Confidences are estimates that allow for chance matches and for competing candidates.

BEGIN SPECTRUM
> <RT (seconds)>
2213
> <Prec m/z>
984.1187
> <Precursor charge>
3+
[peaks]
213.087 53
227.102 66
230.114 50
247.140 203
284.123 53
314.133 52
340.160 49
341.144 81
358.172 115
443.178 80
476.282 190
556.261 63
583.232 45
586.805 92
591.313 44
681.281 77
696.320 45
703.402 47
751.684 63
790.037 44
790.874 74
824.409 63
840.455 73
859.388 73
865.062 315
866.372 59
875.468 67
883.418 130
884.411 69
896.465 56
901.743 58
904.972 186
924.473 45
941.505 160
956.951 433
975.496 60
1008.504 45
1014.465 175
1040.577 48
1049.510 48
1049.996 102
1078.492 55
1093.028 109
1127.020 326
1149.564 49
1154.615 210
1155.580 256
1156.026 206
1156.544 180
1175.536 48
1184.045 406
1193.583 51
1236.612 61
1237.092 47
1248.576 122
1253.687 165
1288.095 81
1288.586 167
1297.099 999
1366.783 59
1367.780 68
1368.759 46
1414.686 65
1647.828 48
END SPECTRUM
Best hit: TAGQPEGGPGADFGQSC(pam)FPAEAGRDTLSR, moderate
Observed mass: 2949.334 Da
Fragment ions:
227.102	internal-PE
230.114	b3
284.123	internal-PEG
340.160	b4-H2O
341.144	b4-NH3
358.172	b4
476.282	y4
586.805	y11++
591.313	y5
681.281	b8-NH3
790.874	y14++
875.468	y8
883.418	y16++
956.951	y17++
1014.465	y18++
1078.492	y20++
1127.020	y21++
1155.580	y11-NH3
1175.536	y23-NH3++
1184.045	y23++
1248.576	y24++
1288.095	y25-H2O++
1288.586	y25-NH3++
1297.099	y25++

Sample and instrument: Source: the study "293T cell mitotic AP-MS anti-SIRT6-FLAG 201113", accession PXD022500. Biological source: Homo sapiens. Sample details: strain: HEK293T; material: cells; treatment: paclitaxel (mitotic arrest); time: mitosis; medium: DMEM with 10% fetal bovine serum; extract: anti-FLAG immunoprecipitation, in-gel digest. Digested with trypsin. Which instrument and fragmentation? Q Exactive HF and HCD.